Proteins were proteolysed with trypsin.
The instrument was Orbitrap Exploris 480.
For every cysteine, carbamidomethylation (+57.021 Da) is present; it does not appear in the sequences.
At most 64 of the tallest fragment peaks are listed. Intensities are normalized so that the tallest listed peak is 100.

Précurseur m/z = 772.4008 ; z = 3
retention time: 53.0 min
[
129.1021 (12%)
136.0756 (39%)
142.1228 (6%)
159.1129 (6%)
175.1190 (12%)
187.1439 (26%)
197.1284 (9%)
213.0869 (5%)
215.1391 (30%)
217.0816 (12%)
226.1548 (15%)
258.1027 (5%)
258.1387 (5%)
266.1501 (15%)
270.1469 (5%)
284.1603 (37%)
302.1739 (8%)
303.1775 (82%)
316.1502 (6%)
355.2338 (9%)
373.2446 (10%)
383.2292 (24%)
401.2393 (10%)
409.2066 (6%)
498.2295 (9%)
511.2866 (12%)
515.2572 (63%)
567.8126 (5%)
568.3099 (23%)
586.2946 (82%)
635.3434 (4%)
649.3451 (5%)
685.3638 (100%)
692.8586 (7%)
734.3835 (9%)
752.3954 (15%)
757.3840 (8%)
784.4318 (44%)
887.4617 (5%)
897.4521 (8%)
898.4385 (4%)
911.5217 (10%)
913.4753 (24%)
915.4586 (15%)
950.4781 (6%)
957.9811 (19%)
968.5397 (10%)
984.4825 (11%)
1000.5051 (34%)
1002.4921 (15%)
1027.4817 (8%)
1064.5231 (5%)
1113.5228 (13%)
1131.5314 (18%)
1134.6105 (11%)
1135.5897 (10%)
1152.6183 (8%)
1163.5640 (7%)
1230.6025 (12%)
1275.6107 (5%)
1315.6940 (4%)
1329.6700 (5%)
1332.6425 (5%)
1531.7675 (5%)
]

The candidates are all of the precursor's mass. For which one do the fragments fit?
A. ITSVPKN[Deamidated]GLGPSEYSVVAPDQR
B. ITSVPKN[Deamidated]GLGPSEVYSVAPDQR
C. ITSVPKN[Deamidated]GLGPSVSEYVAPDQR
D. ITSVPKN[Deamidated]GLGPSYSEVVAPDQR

Pick D, ITSVPKN[Deamidated]GLGPSYSEVVAPDQR. Matched b and y ions stand at 15 for A, 13 for B, 14 for C and 18 for D.

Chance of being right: 0.95
Annotation: 136.0756: Imm-Y | 175.1190: y1 | 187.1439: a2 | 197.1284: b2-H2O | 213.0869: PD internal | 215.1391: b2 | 217.0816: SE internal | 226.1548: PK internal | 284.1603: b3-H2O | 302.1739: b3 | 303.1775: y2 | 316.1502: SEV internal | 373.2446: a4 | 383.2292: b4-H2O | 401.2393: b4 | 498.2295: y4-NH3 | 511.2866: PKN[Deamidated]GL internal | 515.2572: y4 | 567.8126: b12-H2O++ | 568.3099: PKN[Deamidated]GLG internal | 586.2946: y5 | 649.3451: b13-H2O++ | 685.3638: y6 | 692.8586: b14-H2O++ | 757.3840: b15-H2O++ | 784.4318: y7 | 911.5217: b9 | 913.4753: y8 | 957.9811: y18++ | 968.5397: b10 | 1000.5051: y9 | 1134.6105: b12-H2O | 1135.5897: b12-NH3 | 1152.6183: b12 | 1163.5640: y10 | 1315.6940: b13 | 1531.7675: b15